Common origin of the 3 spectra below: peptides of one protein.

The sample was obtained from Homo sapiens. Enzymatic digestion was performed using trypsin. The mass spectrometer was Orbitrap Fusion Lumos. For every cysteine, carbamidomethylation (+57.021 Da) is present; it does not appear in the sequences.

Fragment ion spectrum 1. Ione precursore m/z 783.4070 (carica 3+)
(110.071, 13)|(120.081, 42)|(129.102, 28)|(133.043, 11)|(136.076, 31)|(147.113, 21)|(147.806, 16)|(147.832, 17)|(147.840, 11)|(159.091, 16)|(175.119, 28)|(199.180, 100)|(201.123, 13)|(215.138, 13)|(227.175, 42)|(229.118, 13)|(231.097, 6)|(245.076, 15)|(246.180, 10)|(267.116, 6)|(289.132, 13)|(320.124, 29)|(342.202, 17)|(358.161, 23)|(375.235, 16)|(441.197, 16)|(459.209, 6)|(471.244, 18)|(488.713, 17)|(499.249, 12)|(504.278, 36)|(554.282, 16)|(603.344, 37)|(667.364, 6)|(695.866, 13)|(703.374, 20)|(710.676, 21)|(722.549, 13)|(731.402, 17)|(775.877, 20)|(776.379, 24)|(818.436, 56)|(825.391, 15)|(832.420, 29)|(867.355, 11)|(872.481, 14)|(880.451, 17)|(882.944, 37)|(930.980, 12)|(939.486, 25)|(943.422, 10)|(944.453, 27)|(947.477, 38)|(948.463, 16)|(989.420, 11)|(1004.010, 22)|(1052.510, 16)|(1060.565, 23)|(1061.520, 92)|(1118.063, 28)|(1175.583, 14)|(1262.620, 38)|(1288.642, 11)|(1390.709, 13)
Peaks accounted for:
- imm(C(cam)), 133.043
- y1, 175.119
- a2, 199.180
- internal SL, 201.123
- internal LT, 215.138
- b2, 227.175
- internal LD, 229.118
- internal DE, 245.076
- internal CK, 289.132
- b3, 342.202
- internal LDE, 358.161
- y3, 375.235
- internal DELT, 459.209
- b4, 471.244
- y4, 504.278
- y5, 603.344
- b6-H2O, 667.364
- y12 2+, 695.866
- y6, 731.402
- y13 2+, 775.877
- y13 2+ 13C, 776.379
- y7, 818.436
- y14 2+, 832.420
- y15 2+, 882.944
- y16-NH3 2+, 930.980
- y16 2+, 939.486
- y8, 947.477
- y17 2+, 1004.010
- y18-H2O 2+, 1052.510
- y9, 1060.565
- y18 2+, 1061.520
- y19 2+, 1118.063
- y10, 1175.583
- y11, 1262.620
- b11, 1288.642
- y12, 1390.709
Rank 1: ILDELTLCKSDLESQVESLR
Match confidence: almost certain

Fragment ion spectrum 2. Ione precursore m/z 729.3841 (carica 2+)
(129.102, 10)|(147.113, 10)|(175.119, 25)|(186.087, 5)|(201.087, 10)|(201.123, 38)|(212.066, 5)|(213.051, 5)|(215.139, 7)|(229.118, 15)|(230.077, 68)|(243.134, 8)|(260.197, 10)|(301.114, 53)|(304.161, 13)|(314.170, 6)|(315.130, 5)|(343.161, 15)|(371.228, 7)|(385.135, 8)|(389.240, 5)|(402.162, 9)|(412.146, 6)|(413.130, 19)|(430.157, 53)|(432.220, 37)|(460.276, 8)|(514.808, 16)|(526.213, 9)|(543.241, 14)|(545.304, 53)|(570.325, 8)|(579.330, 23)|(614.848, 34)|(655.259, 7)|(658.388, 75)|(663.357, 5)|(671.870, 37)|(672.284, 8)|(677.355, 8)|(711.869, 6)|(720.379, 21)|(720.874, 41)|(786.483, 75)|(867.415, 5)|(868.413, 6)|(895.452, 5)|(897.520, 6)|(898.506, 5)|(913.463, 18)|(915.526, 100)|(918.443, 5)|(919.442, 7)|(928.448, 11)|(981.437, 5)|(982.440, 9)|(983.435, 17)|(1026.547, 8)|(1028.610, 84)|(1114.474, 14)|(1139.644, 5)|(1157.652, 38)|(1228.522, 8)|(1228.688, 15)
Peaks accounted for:
- y1, 175.119
- internal NA, 186.087
- internal AE, 201.087
- b2-H2O, 212.066
- b2-NH3, 213.051
- internal EL-CO, 215.139
- b2, 230.077
- internal EL, 243.134
- b3, 301.114
- y2, 304.161
- internal AEL, 314.170
- internal NAE, 315.130
- internal LEK, 371.228
- a4, 402.162
- b4-H2O, 412.146
- b4-NH3, 413.130
- b4, 430.157
- y3, 432.220
- y8 2+, 514.808
- b5-NH3, 526.213
- b5, 543.241
- y4, 545.304
- y9-H2O 2+, 570.325
- y9 2+, 579.330
- y10 2+, 614.848
- b6-NH3, 655.259
- y5, 658.388
- y11-NH3 2+, 663.357
- y11 2+, 671.870
- b6, 672.284
- p-H2O 2+, 720.379
- p-NH3 2+, 720.874
- y6, 786.483
- b8-H2O, 895.452
- y7-H2O, 897.520
- y7-NH3, 898.506
- b8, 913.463
- y7, 915.526
- b9, 1026.547
- y8, 1028.610
- y9-H2O, 1139.644
- y9, 1157.652
- y10, 1228.688
Rank 1: DNAELEKLIQER
Match confidence: almost certain

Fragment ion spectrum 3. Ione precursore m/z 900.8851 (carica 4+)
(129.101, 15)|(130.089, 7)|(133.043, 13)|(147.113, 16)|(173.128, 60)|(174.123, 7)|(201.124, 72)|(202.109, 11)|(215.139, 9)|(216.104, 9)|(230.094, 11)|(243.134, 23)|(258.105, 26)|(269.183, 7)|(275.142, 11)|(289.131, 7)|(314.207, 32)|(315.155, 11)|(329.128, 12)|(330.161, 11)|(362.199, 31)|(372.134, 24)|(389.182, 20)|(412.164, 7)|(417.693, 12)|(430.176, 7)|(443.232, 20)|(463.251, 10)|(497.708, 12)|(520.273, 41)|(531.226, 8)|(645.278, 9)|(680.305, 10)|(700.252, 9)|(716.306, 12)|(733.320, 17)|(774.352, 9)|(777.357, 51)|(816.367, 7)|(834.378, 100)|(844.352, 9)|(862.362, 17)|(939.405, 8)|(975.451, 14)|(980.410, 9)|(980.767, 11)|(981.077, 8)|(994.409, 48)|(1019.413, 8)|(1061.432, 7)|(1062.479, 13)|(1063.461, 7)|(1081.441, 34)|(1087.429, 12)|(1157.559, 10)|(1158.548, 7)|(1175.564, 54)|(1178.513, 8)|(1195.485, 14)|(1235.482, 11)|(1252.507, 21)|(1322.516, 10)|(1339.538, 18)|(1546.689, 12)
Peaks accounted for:
- y1-H2O, 129.101
- imm(C(cam)), 133.043
- y1, 147.113
- a2, 173.128
- b2, 201.124
- internal LE-CO, 215.139
- internal LE, 243.134
- internal CK, 289.131
- b3, 314.207
- internal PCA, 329.128
- internal PCN, 372.134
- y7 2+, 389.182
- y8 2+, 417.693
- internal PCAT, 430.176
- y4, 463.251
- y9 2+, 497.708
- y5, 520.273
- internal PCATT, 531.226
- y6, 680.305
- internal PCNPCA, 700.252
- b7, 774.352
- y7, 777.357
- y8-H2O, 816.367
- y8, 834.378
- y9, 994.409
- y20-NH3 2+, 1019.413
- b9, 1062.479
- y10, 1081.441
- b10-H2O, 1157.559
- b10, 1175.564
- y11, 1195.485
- y12-NH3, 1235.482
- y12, 1252.507
- y13-NH3, 1322.516
- y13, 1339.538
- b13, 1546.689
Rank 1: SLLESEDCKLPCNPCATTNASGNSCGPCGTSQK
Match confidence: almost certain

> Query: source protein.
Keratin, type I cuticular Ha4 (KRT34, O76011).

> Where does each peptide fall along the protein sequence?
DNAELEKLIQER (80-91), ILDELTLCKSDLESQVESLR (165-184), SLLESEDCKLPCNPCATTNASGNSCGPCGTSQK (358-390).

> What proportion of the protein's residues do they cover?
The covered part amounts to 65 of 394 residues (16%).